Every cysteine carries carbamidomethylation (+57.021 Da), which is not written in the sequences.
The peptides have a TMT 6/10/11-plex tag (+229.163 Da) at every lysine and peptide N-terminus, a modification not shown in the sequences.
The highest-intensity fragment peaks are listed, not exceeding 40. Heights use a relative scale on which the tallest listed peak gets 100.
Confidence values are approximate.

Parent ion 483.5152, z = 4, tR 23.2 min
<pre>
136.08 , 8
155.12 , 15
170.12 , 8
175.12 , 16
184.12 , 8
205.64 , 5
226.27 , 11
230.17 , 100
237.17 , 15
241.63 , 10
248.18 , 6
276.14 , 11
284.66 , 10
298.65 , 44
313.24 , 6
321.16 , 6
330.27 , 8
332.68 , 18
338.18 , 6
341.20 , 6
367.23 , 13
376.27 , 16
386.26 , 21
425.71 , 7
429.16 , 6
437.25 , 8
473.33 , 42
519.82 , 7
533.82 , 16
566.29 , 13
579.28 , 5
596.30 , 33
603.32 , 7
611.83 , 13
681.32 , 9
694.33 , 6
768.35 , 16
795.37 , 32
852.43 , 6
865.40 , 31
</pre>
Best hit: HDNIKPSDEVYR 0.99
Calculated monoisotopic mass: 1930.0314 Da; Explained intensity: 58%; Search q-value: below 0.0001; Observed mass: 1930.032 Da
Fragment annotation: 175.12 is y1, 338.18 is y2, 437.25 is y3, 566.29 is y4, 681.32 is y5, 768.35 is y6, 865.40 is y7, 611.83 is y8^2+, 367.23 is b1, 184.12 is b1^2+, 241.63 is b2^2+, 596.30 is b3, 298.65 is b3^2+, 533.82 is b5^2+, 321.16 is y2-17, 603.32 is y8-17^2+, 429.16 is internal-PSDE, 136.08 is imm. Y, 230.17 is whole tag

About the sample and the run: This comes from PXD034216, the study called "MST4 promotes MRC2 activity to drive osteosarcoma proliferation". In terms of species, the sample is from Homo sapiens. Sample conditions: strain: SaOS-2; material: osteosarcoma cells; tmt mix: MST4 overexpression and empty vector control, three replicates each. The proteins underwent trypsin digestion. Mass spectrometer Orbitrap Fusion, fragmentation HCD.